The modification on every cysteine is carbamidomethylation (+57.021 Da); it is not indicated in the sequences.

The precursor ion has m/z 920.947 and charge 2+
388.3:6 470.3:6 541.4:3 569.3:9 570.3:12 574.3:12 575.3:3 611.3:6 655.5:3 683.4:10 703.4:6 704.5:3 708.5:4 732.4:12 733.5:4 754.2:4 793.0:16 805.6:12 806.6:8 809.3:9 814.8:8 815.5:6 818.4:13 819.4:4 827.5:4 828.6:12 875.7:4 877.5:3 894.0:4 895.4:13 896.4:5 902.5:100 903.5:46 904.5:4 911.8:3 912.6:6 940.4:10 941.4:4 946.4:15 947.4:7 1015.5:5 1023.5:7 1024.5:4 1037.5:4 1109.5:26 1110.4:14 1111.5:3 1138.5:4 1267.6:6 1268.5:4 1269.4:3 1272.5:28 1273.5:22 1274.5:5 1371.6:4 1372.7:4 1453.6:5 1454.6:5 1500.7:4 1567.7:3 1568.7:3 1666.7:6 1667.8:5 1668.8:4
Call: IVQEVYYQDEWNVR
Probability correct: 99%
Modifications: none | Molecular formula: C84H121N21O26 | Calculated monoisotopic mass: 1839.8792 Da | Explained intensity: 47% | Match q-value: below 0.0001 | Order taken from the database: I1-V2
Peak identities:
  1272.5 y9
  1109.5 y8
  1273.5 y9 isotope
  946.4 y7
  1110.4 y8 isotope
  895.4 b7
  818.4 y6
  574.3 y4
  732.4 b6
  569.3 b5
  814.8 y12^2
  947.4 y7 isotope
  1023.5 b8
  388.3 y3
  1267.6 b10
  1666.7 b13
  703.4 y5
  470.3 b4
  1667.8 b13 isotope
  1453.6 b11
  1454.6 b11 isotope
  896.4 b7 isotope
  819.4 y6 isotope
  1138.5 b9
  1372.7 y10 isotope
  1024.5 b8 isotope
  733.5 b6 isotope
  1268.5 b10 isotope
  1371.6 y10
  1500.7 y11
  575.3 y4 isotope
  877.5 b7-18
  1567.7 b12
  1568.7 b12 isotope
  541.4 a5

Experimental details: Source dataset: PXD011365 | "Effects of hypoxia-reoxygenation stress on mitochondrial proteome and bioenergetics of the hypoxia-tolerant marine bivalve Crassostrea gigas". Sample from Magallana gigas. Sample details: material: gill mitochondria; extract: phosphoprotein-enriched mitochondrial proteins. The digesting enzyme was trypsin. Fragment masses are of low resolution, good to about 0.5 m/z.